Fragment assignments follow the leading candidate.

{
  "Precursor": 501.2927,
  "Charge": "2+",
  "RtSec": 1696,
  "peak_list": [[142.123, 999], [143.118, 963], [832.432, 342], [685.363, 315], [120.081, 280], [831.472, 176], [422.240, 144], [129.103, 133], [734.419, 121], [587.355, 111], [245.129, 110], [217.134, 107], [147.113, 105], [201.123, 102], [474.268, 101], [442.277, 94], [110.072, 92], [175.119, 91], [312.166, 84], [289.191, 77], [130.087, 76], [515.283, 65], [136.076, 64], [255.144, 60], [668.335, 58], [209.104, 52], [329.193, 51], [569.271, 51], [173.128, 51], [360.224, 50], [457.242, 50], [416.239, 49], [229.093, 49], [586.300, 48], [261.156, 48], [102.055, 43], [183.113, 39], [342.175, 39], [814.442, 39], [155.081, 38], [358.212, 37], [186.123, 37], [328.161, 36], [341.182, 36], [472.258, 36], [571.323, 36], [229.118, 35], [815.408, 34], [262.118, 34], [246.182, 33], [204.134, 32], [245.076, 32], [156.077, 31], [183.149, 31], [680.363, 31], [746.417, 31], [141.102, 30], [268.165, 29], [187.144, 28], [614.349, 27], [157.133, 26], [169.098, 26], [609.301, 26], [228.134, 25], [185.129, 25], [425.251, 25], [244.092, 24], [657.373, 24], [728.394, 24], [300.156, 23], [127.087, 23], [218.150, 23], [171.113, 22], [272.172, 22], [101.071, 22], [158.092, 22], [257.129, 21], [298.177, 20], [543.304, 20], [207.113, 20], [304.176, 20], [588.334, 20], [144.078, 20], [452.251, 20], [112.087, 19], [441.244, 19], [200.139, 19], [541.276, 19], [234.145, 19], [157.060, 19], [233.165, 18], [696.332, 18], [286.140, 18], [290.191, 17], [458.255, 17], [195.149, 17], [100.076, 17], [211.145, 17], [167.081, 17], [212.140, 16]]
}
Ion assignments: 147.113 (y_1), 246.182 (y_2), 360.224 (y_3), 474.268 (y_4), 587.355 (y_5), 734.419 (y_6), 831.472 (y_7), 416.239 (y_7 2+), 171.113 (b_1), 268.165 (b_2), 129.103 (y_1-H2O), 130.087 (y_1-NH3), 457.242 (y_4-NH3), 814.442 (y_7-NH3), 143.118 (a_1), 328.161 (NNV internal), 342.175 (INN internal), 358.212 (PFI internal), 441.244 (INNV internal), 472.258 (PFIN internal), 586.300 (PFINN internal), 685.363 (PFINNV internal), 120.081 (imm F)
Best candidate: [+57.0215]-IPFINNVK (likely); alternatively [+57.0215]-LPFINNVK (long shot)
The I/L forms fit the peaks equally well.
Observed mass: 1000.571 Da

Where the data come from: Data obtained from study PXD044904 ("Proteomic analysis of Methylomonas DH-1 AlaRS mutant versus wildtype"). The biological source of the sample is Methylomonas sp. Recorded for this sample: strain: DH-1; material: cells; medium: nitrate mineral salts medium with 20% methane. Digestion enzyme: trypsin. Which instrument and fragmentation? Q Exactive Plus and HCD.